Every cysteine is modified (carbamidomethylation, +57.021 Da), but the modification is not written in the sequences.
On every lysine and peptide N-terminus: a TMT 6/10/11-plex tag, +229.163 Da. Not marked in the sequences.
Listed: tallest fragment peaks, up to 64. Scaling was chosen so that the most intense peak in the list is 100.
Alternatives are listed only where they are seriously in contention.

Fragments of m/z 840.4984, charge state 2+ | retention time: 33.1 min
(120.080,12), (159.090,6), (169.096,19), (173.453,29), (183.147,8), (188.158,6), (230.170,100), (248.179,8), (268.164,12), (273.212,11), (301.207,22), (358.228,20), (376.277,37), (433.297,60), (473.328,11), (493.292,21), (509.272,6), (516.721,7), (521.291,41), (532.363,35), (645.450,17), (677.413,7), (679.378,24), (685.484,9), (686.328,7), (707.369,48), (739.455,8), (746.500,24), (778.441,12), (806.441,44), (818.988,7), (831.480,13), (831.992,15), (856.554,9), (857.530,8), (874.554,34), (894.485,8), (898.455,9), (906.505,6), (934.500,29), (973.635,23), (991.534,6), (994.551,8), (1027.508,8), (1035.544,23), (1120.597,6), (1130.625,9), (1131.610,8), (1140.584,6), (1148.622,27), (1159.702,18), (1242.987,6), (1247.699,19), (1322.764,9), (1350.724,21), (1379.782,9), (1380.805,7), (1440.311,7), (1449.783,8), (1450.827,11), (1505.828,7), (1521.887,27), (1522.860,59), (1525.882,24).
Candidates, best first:
#1 AGYWVQTLVGK 99%
Chemical formula: C74[13C]8H128N16[15N]2O19; Bond coverage: 10 of 10; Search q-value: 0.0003; Measured neutral mass: 1678.982 Da; Residues the ladder does not order: none
Peak assignments: 159.090 [W immonium], 230.170 [cleaved tag], 273.212 [a1], 301.207 [b1], 358.228 [b2], 376.277 [y1], 433.297 [y2], 493.292 [a3], 521.291 [b3], 532.363 [y3], 645.450 [y4], 679.378 [a4], 707.369 [b4], 746.500 [y5], 778.441 [a5], 806.441 [b5], 831.992 [prec-NH3²⁺], 857.530 [y6-NH3], 874.554 [y6], 906.505 [a6], 934.500 [b6], 1035.544 [b7], 1130.625 [b8-H2O], 1131.610 [b8-NH3], 1148.622 [b8], 1159.702 [y8], 1247.699 [b9], 1322.764 [y9], 1379.782 [y10]

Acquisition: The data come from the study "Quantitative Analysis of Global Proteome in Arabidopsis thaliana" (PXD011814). The sample is from Arabidopsis thaliana. Sample conditions: material: seedling. The protease used was trypsin. Spectra were acquired by HCD fragmentation; the instrument was Q Exactive.